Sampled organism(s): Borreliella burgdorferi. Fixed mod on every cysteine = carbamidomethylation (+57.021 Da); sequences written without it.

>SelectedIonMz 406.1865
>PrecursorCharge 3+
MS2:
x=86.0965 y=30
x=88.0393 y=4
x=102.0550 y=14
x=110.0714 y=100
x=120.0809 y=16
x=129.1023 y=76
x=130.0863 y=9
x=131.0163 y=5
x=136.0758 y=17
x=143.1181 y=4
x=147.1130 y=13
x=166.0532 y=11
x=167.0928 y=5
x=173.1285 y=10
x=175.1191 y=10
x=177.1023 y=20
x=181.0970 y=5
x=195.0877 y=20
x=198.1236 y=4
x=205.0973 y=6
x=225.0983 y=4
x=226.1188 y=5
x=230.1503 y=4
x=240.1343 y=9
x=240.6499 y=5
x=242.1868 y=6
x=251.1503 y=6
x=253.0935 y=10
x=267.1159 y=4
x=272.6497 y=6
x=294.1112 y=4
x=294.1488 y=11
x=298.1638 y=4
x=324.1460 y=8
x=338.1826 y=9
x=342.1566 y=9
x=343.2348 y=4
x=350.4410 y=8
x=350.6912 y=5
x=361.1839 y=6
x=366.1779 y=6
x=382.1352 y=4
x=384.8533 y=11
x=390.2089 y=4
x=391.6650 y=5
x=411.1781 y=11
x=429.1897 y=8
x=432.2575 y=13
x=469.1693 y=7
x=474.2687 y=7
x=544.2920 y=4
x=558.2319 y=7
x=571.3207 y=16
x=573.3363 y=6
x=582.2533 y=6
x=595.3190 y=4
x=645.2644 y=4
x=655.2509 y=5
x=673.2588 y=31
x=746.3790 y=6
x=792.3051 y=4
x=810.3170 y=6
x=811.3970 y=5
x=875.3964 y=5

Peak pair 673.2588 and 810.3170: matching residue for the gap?
A residue mass of 137.0589, that of histidine (H), matches the observed gap of 137.0582.

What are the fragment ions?
y1+ +M(+15.99) 166.0532 | y2+ +K 294.1488 | y4+ +HI 544.2920 | y4++ 272.6497 | y7+ +SED 875.3964 | b2+ +HG 195.0877 | b3+ +F 342.1566 | b4+ +S 429.1897 | b5+ +E 558.2319 | b6+ +D 673.2588 | b7+ +H 810.3170 | y2-CH4SO+ 230.1503 | y3-CH4SO+ 343.2348 | y3-NH3+ 390.2089 | y4-CH4SO++ 240.6499 | y5-CH4SO+ 595.3190 | y7-CH4SO+ 811.3970 | b3-H2O+ 324.1460 | b4-H2O+ 411.1781 | b6-H2O+ 655.2509 | b7-H2O+ 792.3051 | a2+ 167.0928 | a6+ 645.2644 | p-CH4SO+++ 384.8533 | GF-CO internal 177.1023 | GF internal 205.0973 | DH-CO internal 225.0983 | IK internal 242.1868 | HI internal 251.1503 | DH internal 253.0935 | DHI internal 366.1779 | EDH internal 382.1352 | SEDH internal 469.1693 | imm. L/I 86.0965 | imm. D 88.0393 | imm. E 102.0550 | imm. H 110.0714 | imm. F 120.0809

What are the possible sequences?
1) HGFSEDHIKM(+15.99) (prob. 99%)

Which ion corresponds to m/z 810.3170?
The peak at m/z 810.3170 comes from b7+, that is, the first 7 residues (HGFSEDH), charge 1+.